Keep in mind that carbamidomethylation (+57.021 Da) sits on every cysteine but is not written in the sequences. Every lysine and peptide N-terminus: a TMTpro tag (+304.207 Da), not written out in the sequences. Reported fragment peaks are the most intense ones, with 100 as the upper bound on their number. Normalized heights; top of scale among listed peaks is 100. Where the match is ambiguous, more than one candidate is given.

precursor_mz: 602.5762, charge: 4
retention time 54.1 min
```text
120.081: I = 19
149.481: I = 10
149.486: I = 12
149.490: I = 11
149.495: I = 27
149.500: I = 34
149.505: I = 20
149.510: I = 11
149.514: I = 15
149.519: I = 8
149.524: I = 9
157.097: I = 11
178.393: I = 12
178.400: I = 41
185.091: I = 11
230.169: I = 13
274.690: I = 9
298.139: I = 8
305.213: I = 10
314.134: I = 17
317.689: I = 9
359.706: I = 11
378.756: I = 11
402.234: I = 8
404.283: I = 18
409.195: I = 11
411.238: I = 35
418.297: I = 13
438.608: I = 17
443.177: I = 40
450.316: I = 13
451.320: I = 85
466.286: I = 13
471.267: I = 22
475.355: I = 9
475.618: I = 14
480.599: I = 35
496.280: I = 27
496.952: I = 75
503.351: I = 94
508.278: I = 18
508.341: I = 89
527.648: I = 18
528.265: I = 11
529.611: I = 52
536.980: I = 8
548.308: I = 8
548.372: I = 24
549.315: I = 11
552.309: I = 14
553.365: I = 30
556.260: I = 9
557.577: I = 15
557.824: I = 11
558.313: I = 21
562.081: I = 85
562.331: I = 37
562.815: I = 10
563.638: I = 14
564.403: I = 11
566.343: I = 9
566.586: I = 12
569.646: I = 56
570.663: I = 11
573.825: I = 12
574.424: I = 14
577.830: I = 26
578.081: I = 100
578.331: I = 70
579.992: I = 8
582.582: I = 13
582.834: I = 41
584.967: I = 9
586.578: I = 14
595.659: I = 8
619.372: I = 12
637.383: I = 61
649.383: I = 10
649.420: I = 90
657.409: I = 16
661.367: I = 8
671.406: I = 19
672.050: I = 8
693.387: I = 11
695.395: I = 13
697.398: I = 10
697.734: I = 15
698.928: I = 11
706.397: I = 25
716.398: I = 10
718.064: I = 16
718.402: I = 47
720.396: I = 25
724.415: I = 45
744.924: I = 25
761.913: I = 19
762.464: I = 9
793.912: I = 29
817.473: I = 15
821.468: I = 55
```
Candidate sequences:
#1 LRIS(+79.97)NRPAFM(+15.99)PSEGK	low
#2 LRLS(+79.97)NRPAFM(+15.99)PSEGK	low
Leucine and isoleucine cannot be told apart here.
Measured neutral mass: 2406.276 Da
Peak assignments, taking the likeliest candidate:
ion	m/z
imm. F	120.081
intact tag	305.213
PSE internal	314.134
b4-H3PO4++	378.756
y5-H2O++	402.234
y5++	411.238
b1	418.297
y1	451.320
b9+++	480.599
y2	508.341
b10+++	529.611
b6++	562.815
p-H3PO4++++	578.081
p-H3PO4++++ M+1	578.331
p-CH4SO++++	586.578
y3-H2O	619.372
y3	637.383
b9-H3PO4++	671.406
b9++	720.396
y4	724.415
b10-H3PO4++	744.924
b10++	793.912
y5	821.468

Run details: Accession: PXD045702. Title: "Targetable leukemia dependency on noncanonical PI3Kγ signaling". Species of origin: Homo sapiens. Sample conditions: extract: phosphopeptide enrichment (Fe-NTA). The peptides result from digestion with trypsin. Fragmentation by HCD; spectra measured on Orbitrap Fusion Lumos.